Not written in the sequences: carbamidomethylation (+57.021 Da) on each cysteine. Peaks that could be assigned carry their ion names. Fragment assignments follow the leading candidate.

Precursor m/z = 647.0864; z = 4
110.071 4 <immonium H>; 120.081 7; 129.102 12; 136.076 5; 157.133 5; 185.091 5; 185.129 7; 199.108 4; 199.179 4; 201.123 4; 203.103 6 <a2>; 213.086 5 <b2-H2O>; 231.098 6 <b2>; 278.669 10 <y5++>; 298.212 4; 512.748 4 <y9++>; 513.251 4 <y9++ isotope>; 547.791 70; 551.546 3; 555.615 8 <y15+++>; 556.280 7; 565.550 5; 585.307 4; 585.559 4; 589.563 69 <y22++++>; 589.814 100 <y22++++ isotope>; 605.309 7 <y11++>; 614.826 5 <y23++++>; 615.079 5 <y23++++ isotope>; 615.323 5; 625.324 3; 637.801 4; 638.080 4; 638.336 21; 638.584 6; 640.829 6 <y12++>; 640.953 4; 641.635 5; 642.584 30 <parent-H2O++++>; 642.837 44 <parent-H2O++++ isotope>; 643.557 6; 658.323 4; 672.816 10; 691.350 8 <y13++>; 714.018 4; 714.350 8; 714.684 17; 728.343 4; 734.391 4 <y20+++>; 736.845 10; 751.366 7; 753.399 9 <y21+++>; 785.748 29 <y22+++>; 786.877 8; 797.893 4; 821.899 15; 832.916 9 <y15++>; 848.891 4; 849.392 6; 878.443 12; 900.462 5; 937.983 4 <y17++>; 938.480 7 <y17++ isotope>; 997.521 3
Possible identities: {"ETPGPTKPLPWTAGKHSEDGARPR": 0.90}
Modified residues: none | Monoisotopic mass: 2584.3146 Da | Mass error: +0.7 ppm | Bonds covered: 11 of 23

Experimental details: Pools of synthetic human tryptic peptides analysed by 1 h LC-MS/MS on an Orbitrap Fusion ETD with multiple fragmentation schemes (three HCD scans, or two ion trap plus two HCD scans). The sample: run type: standard. MS2 fragmentation method: HCD. The sample consists of synthetic peptides.